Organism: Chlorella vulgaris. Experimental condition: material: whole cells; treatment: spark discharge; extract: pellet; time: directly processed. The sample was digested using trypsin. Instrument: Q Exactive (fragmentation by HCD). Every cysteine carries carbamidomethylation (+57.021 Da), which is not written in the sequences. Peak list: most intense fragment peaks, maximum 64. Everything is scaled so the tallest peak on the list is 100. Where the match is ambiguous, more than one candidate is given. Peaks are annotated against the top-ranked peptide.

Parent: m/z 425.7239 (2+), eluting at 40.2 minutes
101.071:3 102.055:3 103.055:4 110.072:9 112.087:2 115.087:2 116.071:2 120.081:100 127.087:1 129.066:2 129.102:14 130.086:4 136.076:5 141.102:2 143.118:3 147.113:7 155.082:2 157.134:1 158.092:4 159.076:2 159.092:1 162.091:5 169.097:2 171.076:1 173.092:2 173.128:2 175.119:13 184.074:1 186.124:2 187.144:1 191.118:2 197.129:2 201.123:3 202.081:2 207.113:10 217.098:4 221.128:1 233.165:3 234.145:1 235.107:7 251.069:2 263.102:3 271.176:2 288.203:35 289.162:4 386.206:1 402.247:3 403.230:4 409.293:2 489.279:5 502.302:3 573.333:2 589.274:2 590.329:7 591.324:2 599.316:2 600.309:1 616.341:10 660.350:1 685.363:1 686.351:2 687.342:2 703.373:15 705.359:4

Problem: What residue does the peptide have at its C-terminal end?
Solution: R, that is, arginine.

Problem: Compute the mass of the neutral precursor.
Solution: 849.433 Da, the result of (m/z minus 1.00728) times 2.

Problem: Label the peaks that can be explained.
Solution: {"y1": 175.119, "y2": 288.203, "y3": 403.230, "y4": 502.302, "y5": 616.341, "y6": 703.373, "b2": 235.107, "y1-NH3": 158.092, "y2-NH3": 271.176, "y3-NH3": 386.206, "y5-NH3": 599.316, "y6-H2O": 685.363, "y6-NH3": 686.351, "b2-H2O": 217.098, "a2": 207.113, "int. SN-H2O": 184.074, "int. SN": 202.081, "imm R-NH3": 112.087, "imm F": 120.081}

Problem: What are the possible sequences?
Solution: FSNVDIR [99%]

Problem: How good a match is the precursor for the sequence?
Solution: The calculated m/z equals 425.7245; accordingly, the error equals -1.4 ppm.

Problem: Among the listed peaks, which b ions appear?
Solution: b2.

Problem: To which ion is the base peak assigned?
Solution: The ion imm F gives the peak at m/z 120.081; it corresponds to the immonium ion of phenylalanine.